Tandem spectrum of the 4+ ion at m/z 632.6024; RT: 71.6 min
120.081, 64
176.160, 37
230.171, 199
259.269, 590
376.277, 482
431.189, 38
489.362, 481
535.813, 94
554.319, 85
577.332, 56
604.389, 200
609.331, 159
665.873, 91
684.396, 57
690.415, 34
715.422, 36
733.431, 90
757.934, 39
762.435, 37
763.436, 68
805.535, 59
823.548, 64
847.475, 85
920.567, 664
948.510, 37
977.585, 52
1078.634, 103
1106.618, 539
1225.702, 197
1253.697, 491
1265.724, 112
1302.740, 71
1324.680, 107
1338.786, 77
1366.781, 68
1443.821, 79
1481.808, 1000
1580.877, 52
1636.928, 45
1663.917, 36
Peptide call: [TMT6plex]-AFK[TMT6plex]NGEFIDVTNEDLK[TMT6plex]
Estimated confidence: 90%
Close rivals: n/a
Elemental formula: C106[13C]12H186N23[15N]3O34 | Calculated monoisotopic mass: 2526.3938 Da | Precursor mass error: -5.3 ppm | Intensity explained: 25% | Backbone bonds with an ion: 6 of 15 | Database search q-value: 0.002 | From protein: Alkyl hydroperoxide reductase C (ahpC, P80239) | Residues: 15-30 | Precursor neutral mass: 2526.380 Da
Peak annotations: 376.277 = y1 +K[TMT6plex], 489.362 = y2 +L, 604.389 = y3 +D, 733.431 = y4 +E, 847.475 = y5 +N, 805.535 = b3 +[TMT6plex]-AFK[TMT6plex], 715.422 = y4-H2O, 1663.917 = b11-NH3, 120.081 = Imm-F, 230.171 = tag ion

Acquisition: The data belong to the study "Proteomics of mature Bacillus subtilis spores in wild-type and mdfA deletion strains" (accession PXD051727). Biological source: Bacillus subtilis PY79. Experimental condition: strain: PY79; material: mature spores; extract: high pH reversed-phase peptide fraction; fraction: 4. Enzyme: trypsin. Data acquired on Orbitrap Fusion.